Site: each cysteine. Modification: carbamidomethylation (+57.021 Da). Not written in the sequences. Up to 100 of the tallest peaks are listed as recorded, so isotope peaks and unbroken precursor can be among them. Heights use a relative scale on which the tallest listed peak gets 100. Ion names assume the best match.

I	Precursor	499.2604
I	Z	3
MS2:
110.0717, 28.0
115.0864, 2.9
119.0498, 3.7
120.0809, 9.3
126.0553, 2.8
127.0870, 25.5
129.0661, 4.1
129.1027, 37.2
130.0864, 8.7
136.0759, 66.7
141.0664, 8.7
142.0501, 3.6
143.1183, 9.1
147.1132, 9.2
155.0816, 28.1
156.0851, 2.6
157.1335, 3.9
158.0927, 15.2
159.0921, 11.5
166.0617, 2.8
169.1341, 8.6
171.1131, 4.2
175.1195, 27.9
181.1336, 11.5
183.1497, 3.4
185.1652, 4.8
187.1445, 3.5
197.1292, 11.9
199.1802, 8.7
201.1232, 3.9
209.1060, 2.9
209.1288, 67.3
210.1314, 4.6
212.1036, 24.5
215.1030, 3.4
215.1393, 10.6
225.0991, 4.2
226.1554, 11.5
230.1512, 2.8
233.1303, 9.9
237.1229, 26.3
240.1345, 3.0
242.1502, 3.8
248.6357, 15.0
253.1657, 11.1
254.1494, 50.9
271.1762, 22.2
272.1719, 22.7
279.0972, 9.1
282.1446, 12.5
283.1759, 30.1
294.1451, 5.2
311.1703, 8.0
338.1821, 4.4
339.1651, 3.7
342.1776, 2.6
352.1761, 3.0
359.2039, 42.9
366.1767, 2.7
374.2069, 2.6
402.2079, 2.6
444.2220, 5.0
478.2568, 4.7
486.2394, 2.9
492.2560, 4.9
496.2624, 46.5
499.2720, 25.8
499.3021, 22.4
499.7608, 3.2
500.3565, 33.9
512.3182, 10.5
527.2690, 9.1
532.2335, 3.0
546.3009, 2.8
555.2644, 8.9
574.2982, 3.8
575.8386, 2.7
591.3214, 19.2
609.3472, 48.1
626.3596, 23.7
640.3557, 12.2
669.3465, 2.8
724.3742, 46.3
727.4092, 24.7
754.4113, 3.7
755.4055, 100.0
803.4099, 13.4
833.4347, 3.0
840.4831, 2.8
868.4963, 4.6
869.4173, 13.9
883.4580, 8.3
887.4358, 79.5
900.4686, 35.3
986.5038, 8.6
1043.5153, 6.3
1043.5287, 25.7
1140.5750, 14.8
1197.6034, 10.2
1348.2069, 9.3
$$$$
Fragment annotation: none
Peptide candidates: no peptide assigned

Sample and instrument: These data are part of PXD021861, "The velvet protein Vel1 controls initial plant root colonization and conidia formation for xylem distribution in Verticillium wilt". Sample source (organism): Verticillium dahliae JR2. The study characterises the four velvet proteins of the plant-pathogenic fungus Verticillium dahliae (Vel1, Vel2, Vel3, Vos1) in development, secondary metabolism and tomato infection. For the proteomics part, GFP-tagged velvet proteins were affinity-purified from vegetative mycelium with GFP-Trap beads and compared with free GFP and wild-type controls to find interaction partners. Sample conditions: strain: JR2; material: mycelium; medium: potato dextrose medium; time: 72 h growth; extract: GFP-Trap affinity pull-down. Protease used: trypsin. Mass spectrometer: Q Exactive HF. Fragment peaks have been charge-reduced to 1+ wherever their charge could be determined.